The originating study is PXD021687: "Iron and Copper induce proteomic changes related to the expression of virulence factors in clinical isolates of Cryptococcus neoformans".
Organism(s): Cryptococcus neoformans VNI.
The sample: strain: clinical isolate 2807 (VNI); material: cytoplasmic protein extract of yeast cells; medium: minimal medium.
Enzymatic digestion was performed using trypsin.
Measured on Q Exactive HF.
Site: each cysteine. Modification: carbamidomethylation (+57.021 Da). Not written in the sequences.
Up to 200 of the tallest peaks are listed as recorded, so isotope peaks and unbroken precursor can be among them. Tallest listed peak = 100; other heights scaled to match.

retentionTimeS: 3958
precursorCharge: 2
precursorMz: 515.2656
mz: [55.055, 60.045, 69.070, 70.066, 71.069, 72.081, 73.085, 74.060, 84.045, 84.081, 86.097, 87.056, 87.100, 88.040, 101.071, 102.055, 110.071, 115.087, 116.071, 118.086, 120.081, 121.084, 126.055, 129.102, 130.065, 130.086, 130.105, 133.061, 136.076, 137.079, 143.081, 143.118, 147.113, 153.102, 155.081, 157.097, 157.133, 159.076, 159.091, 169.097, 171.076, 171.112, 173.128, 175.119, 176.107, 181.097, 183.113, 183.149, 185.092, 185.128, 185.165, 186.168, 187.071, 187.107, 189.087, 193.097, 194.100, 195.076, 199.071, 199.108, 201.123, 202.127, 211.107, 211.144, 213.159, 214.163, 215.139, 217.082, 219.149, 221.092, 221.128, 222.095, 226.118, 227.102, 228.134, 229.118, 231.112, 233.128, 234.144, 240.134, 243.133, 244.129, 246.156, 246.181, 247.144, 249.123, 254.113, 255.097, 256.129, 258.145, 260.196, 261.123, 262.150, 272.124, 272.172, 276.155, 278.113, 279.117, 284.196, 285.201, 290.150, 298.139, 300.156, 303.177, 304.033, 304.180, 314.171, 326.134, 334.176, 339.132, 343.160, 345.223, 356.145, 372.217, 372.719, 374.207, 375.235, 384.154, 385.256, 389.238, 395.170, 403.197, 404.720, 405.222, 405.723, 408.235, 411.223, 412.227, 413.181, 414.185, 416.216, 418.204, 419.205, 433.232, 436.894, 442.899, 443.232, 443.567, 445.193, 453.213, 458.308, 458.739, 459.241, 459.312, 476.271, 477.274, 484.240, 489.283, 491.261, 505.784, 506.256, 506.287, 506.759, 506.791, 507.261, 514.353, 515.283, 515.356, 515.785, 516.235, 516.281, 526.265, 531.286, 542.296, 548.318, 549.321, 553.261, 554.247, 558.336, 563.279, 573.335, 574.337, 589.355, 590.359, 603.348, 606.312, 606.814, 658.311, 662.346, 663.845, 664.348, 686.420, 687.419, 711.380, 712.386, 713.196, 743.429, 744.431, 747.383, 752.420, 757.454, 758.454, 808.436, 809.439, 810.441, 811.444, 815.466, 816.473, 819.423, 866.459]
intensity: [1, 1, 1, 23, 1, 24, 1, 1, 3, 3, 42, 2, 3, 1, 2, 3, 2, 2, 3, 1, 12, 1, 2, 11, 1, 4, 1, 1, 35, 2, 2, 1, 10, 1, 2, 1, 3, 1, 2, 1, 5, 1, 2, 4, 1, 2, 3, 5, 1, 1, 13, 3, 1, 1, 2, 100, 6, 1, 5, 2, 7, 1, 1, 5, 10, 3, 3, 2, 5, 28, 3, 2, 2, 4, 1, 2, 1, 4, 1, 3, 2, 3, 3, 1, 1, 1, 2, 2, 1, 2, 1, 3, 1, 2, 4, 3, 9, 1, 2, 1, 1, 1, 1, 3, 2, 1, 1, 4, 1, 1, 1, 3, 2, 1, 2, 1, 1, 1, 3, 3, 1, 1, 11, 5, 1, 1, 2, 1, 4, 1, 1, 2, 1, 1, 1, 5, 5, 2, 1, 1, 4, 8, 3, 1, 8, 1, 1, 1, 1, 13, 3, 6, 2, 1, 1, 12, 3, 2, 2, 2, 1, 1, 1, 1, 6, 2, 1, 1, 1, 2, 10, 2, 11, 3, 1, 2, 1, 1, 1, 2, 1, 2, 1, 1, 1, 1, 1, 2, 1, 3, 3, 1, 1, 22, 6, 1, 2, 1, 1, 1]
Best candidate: GYGYLSLEK (99%)
Mods: none; Formula: C48H72N10O15; Protein's organism: Cryptococcus neoformans
Peaks accounted for:
60.045  imm S
84.045  imm E-H2O
84.081  imm K-NH3
86.097  imm L/I
87.100  imm L/I 13C
102.055  imm E
129.102  y1-H2O
130.086  y1-NH3
130.105  y1-H2O 13C
136.076  imm Y
137.079  imm Y 13C
147.113  y1
173.128  int(LS-CO)
183.113  int(LS-H2O)
193.097  a2
194.100  a2 13C
201.123  int(LS)
202.127  int(LS) 13C
215.139  int(LE-CO)
221.092  b2
222.095  b2 13C
243.133  int(LE)
258.145  y2-H2O
276.155  y2
278.113  b3
279.117  b3 13C
334.176  int(GYL)
384.154  int(YGY)
389.238  y3
476.271  y4
477.274  int(YLSL)
506.256  precursor-H2O^2+
506.759  precursor-H2O^2+ 13C
507.261  precursor-H2O^2+ 13C2
589.355  y5
590.359  y5 13C
752.420  y6
809.439  y7
810.441  y7 13C
811.444  y7 13C2